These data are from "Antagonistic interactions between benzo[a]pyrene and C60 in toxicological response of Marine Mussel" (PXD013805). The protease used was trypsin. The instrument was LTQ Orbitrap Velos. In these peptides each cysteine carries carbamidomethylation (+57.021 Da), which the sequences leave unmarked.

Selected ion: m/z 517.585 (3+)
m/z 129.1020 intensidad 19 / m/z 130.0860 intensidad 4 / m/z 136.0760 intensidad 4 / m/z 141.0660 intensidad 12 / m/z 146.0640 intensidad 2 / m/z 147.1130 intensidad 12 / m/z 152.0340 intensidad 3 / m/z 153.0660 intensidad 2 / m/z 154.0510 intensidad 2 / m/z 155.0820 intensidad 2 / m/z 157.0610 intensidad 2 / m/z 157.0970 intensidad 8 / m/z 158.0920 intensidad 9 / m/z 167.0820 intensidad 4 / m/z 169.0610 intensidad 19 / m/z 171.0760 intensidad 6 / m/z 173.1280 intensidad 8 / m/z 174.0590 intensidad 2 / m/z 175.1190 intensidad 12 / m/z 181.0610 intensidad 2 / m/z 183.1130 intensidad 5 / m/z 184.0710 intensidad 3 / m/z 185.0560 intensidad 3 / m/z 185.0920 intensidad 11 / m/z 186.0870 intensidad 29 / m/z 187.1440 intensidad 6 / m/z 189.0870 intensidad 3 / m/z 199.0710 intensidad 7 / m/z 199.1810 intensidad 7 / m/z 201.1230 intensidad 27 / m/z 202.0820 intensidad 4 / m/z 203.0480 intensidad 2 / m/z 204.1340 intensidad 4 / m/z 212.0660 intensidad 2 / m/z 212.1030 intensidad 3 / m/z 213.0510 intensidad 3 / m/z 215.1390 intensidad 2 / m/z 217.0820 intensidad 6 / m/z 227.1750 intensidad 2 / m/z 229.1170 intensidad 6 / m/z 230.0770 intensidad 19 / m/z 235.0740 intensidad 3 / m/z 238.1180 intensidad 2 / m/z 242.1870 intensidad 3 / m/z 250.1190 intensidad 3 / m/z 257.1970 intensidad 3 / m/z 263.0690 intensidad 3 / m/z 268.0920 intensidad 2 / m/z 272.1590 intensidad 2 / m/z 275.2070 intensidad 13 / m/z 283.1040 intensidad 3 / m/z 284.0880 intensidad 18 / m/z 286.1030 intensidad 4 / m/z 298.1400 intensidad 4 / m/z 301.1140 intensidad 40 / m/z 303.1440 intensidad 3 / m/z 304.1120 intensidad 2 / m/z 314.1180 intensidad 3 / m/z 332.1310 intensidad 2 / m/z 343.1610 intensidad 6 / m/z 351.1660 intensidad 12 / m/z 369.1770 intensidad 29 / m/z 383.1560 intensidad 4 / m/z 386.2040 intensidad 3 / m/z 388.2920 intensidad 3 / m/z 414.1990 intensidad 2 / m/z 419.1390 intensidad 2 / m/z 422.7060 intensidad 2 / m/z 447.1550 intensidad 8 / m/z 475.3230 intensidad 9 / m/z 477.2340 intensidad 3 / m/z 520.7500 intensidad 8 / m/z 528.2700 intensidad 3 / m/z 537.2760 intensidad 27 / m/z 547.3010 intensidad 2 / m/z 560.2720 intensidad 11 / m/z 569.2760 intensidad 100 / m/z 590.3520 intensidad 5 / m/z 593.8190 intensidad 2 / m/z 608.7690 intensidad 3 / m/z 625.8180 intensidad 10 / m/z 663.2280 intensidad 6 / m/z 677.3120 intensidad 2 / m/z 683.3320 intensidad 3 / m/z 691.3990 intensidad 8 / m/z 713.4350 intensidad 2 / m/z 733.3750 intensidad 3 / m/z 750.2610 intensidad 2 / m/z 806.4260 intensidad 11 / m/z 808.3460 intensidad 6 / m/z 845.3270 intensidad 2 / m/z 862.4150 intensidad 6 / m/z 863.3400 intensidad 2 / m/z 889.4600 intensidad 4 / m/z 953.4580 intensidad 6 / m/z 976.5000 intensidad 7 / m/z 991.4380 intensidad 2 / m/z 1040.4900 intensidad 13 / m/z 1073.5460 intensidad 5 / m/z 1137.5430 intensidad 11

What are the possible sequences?
1. ANDLPSM(+15.99)DTDSLKK (very high, 99%)

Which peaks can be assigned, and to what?
147.1130 → y1
275.2070 → y2
388.2920 → y3
475.3230 → y4
590.3520 → y5
691.3990 → y6
806.4260 → y7
953.4580 → y8
477.2340 → y8(2+)
1040.4900 → y9
520.7500 → y9(2+)
1137.5430 → y10
569.2760 → y10(2+)
625.8180 → y11(2+)
683.3320 → y12(2+)
186.0870 → b2
301.1140 → b3
414.1990 → b4
129.1020 → y1-18
130.0860 → y1-17
257.1970 → y2-18
889.4600 → y8-64
976.5000 → y9-64
1073.5460 → y10-64
537.2760 → y10-64(2+)
560.2720 → y10-18(2+)
593.8190 → y11-64(2+)
169.0610 → b2-17
283.1040 → b3-18
284.0880 → b3-17
158.0920 → a2
386.2040 → a4
157.0970 → int(PS-28)
167.0820 → int(PS-18)
173.1280 → int(SL-28)
183.1130 → int(SL-18)
185.0920 → int(PS)
189.0870 → int(DT-28)
199.0710 → int(DT-18)
201.1230 → int(SL)
202.0820 → int(ND-28)
217.0820 → int(DT)
229.1170 → int(DL)
230.0770 → int(ND)
235.0740 → int(SM(+15.99))
242.1870 → int(LK)
263.0690 → int(M(+15.99)D)
286.1030 → int(TDS-18)
304.1120 → int(TDS)
343.1610 → int(NDL)
419.1390 → int(DTDS)
447.1550 → int(PSM(+15.99)D)
663.2280 → int(PSM(+15.99)DTD)

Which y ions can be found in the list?
y1, y2, y3, y4, y5, y6, y7, y8, y9, y10, y11 and y12.

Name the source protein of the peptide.
Large ribosomal subunit protein uL1 (MGAL_10B054213, A0A8B6CGB4), residues 249 to 262.

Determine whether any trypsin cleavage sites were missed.
1, C-terminal to K13.

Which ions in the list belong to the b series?
b2, b3 and b4.